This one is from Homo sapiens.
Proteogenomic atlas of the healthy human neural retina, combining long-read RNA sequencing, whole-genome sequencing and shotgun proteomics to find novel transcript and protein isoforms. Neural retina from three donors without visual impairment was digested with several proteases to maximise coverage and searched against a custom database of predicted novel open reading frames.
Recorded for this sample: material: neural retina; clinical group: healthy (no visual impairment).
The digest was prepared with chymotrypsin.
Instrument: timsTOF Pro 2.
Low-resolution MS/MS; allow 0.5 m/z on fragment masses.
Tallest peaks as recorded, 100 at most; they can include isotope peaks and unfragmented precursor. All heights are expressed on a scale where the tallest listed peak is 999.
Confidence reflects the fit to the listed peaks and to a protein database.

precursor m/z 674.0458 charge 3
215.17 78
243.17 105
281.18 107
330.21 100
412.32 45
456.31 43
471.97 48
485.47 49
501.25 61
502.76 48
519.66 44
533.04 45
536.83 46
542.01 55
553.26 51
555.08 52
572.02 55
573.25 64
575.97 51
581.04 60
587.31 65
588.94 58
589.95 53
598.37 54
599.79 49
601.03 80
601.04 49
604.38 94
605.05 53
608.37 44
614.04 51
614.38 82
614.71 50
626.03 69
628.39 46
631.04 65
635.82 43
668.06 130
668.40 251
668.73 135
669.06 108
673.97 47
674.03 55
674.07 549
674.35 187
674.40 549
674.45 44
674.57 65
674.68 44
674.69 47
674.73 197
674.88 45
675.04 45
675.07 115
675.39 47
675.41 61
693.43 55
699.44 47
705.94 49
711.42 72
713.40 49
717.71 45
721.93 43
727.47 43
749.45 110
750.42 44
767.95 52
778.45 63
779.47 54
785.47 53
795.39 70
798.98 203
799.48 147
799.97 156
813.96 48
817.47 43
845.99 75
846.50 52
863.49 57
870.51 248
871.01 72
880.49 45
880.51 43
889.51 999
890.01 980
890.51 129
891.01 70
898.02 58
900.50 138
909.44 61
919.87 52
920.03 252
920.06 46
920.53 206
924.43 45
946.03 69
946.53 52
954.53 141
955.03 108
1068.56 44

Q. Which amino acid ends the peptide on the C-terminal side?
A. Tyrosine, symbol Y.

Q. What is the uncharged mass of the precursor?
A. Evaluating 3 × (m/z − 1.00728) gives 2019.116 Da.

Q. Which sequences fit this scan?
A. IESGVINLKDATSKVALVY 0.99

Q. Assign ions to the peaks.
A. 215.17 a2 | 243.17 b2 | 281.18 y2 | 330.21 b3 | 668.40 precursor-H2O^3 | 711.42 y13^2 | 713.40 b7 | 767.95 y14^2 | 817.47 y15^2 | 845.99 y16^2 | 870.51 b17^2 | 880.51 y8 | 889.51 y17^2 | 920.03 b18^2 | 954.53 b9 or y18^2